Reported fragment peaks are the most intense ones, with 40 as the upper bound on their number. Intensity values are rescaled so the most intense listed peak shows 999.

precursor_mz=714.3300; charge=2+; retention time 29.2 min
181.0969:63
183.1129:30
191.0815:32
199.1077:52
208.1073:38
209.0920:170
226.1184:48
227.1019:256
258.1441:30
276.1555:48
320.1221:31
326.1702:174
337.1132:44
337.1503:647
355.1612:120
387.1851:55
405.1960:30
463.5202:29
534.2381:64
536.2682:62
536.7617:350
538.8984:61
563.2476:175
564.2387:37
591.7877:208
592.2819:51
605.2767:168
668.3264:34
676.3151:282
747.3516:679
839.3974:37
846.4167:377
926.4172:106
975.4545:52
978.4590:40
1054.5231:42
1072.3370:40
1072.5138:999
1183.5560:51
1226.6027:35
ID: EPQPEVAAAEEEK isolated at M+1
ID confidence: 90%
Formula: C60H95N15O25
Monoisotopic mass: 1425.6624 Da
Source protein: Monocarboxylate transporter 4 (SLC16A3, O15427)
Protein positions: 416-428
Taxon: Homo sapiens
Measured neutral mass: 1426.645 Da (M+1 peak)
Stretches of unproven order: E1-P2, E12-K13
Fragment annotation: y2+ at 276.1555; y3+ at 405.1960; y4+ at 534.2381; y5+ at 605.2767; y6+ at 676.3151; y7+ at 747.3516; y8+ at 846.4167; y9+ at 975.4545; y10+ at 1072.5138; y10++ at 536.7617; b2+ at 227.1019; b3+ at 355.1612; y2-H2O+ at 258.1441; y3-H2O+ at 387.1851; y11-NH3+ at 1183.5560; y11-H2O++ at 591.7877; y11-NH3++ at 592.2819; b2-H2O+ at 209.0920; b3-H2O+ at 337.1503; b5-H2O+ at 563.2476; a2+ at 199.1077; internal PQ at 226.1184; internal PEV at 326.1702

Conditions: The sample material stems from Homo sapiens. The sample: material: exosomes (extracellular vesicles) from AML blasts; clinical group: acute myeloid leukemia; method: LC-MS/MS, Q Exactive. Protease used: trypsin. The fragments were produced by HCD.